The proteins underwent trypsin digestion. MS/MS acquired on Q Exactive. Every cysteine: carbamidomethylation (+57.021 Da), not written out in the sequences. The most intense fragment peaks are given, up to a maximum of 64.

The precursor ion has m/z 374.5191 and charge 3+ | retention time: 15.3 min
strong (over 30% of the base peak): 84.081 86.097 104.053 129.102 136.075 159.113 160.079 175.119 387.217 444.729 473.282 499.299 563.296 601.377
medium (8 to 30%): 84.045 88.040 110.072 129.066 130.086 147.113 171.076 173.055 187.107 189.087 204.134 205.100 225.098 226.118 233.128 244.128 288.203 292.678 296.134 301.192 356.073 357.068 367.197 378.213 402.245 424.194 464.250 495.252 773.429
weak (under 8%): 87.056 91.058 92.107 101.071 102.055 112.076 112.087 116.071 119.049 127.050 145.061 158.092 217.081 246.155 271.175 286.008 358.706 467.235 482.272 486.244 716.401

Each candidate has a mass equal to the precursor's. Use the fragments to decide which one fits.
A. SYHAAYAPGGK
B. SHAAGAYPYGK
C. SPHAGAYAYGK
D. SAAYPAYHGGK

It is B, SHAAGAYPYGK.

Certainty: very likely, 95%
Peaks accounted for: 84.081 immonium K-NH3; 110.072 immonium H; 129.102 y1-H2O; 130.086 y1-NH3; 136.075 immonium Y; 147.113 y1; 187.107 y2-NH3; 204.134 y2; 225.098 b2; 296.134 b3; 367.197 y3; 424.194 b5; 464.250 y4
Likely also present: MTDGDKANIR (3+), giving 175.119 y1; 288.203 y2; 402.245 y3; 473.282 y4; 601.377 y5; 716.401 y6; 773.429 y7